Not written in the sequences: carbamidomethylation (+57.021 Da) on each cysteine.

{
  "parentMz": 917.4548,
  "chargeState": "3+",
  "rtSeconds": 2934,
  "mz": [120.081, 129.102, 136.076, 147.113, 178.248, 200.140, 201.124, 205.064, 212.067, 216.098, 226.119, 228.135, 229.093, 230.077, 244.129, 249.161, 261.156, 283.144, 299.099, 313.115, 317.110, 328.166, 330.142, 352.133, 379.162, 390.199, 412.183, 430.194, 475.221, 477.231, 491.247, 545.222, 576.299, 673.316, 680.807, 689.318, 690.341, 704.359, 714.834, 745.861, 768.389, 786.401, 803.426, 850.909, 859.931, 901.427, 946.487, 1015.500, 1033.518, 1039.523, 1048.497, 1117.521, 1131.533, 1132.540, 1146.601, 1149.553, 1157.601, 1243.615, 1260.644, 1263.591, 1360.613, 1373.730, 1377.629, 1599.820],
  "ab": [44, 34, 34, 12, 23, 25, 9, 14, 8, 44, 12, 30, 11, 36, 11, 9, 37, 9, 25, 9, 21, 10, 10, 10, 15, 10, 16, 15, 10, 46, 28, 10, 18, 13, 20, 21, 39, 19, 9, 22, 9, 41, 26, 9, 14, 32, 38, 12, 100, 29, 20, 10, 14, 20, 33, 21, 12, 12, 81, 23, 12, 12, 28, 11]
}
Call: DNSLDKIDFTNNINLSE[Methyl]INVSENK
Match probability: 90%
Modified residues: methylation on E17; Share of listed intensity explained: 82%; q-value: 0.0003; Precursor neutral mass: 2749.343 Da; Order not fixed by the main ion series: D1-N2
Ion assignments: {"y9": 1033.518, "y11": 1260.644, "y4": 477.231, "immonium F": 120.081, "internal-TN": 216.098, "b7": 786.401, "y6": 690.341, "y8": 946.487, "y2": 261.156, "b2": 230.077, "y1-H2O": 129.102, "y10": 1146.601, "b8": 901.427, "internal-NI": 228.135, "y18(2+)": 1039.523, "b12": 1377.629, "y7": 803.426, "internal-NI-CO": 200.140, "b3-H2O": 299.099, "b11": 1263.591, "b13(2+)": 745.861, "b3": 317.110, "b12(2+)": 689.318, "b10": 1149.553, "b9": 1048.497, "b12-NH3(2+)": 680.807, "b10-H2O M+1": 1132.540, "y5": 576.299, "b4-H2O": 412.183, "b4": 430.194, "b10-H2O": 1131.533, "b6": 673.316, "y11-NH3": 1243.615, "y9-H2O": 1015.500, "y12": 1373.730, "y1": 147.113, "b12-NH3": 1360.613, "y2-NH3": 244.129, "internal-NN": 229.093, "internal-TNN": 330.142, "b5": 545.222, "y3": 390.199, "internal-SL": 201.124, "b15-NH3(2+)": 850.909, "b7-H2O": 768.389, "b2-H2O": 212.067}

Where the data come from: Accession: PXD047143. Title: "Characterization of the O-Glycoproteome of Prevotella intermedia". Source species: Prevotella intermedia ATCC 25611 = DSM 20706. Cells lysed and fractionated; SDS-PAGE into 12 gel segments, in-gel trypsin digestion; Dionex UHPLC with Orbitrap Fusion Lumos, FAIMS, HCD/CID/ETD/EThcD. Conditions of this sample: strain: ATCC 25611. The enzyme used for digestion was trypsin. For these measurements the instrument was Orbitrap Fusion Lumos.